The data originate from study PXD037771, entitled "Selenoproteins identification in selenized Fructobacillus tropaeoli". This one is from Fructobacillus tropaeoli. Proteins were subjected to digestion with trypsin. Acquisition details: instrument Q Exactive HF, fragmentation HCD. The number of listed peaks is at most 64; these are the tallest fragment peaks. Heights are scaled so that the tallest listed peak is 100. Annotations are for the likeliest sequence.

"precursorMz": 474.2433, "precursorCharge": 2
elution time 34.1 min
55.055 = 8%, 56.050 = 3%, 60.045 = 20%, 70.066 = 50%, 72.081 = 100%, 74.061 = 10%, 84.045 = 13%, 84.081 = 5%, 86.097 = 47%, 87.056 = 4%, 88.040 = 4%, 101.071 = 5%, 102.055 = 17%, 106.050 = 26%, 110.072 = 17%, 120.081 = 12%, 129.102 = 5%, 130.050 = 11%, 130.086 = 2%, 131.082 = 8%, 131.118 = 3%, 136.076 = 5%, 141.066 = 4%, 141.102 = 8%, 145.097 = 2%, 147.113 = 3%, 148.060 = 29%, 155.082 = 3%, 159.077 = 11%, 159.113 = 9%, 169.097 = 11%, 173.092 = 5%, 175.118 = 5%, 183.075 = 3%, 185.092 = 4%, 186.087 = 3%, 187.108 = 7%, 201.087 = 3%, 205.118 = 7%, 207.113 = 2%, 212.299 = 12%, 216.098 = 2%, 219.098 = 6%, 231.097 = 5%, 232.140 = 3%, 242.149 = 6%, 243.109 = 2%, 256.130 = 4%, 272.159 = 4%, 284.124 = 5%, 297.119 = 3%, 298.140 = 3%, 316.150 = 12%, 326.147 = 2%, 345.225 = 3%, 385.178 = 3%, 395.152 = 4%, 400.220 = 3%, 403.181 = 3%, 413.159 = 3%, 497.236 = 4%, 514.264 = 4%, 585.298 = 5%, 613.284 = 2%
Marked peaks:
60.045,a1
72.081,imm(V)
84.045,imm(Q-NH3)
86.097,imm(L/I)
87.056,imm(N)
88.040,y1-H2O
101.071,imm(Q)
106.050,y1
131.082,a2
141.066,b2-H2O
159.077,b2
186.087,int(NA)
187.108,y2-H2O
205.118,y2
242.149,int(LQ)
243.109,int(QN)
272.159,b3
400.220,b4
497.236,b5-NH3
514.264,b5
585.298,b6
Peptide call: SALQNAASVS (confidence 99%)
PTMs: none; Chemical formula: C38H66N12O16; Explained intensity: 48%; Bond coverage: 7 of 9; From protein: Chaperonin GroEL (groEL, A0A3F3GZF0); Position in protein: 499-508; Taxon: Fructobacillus tropaeoli; Measured neutral mass: 946.472 Da; Order not shown by the fragments: S1-A2, A7-S8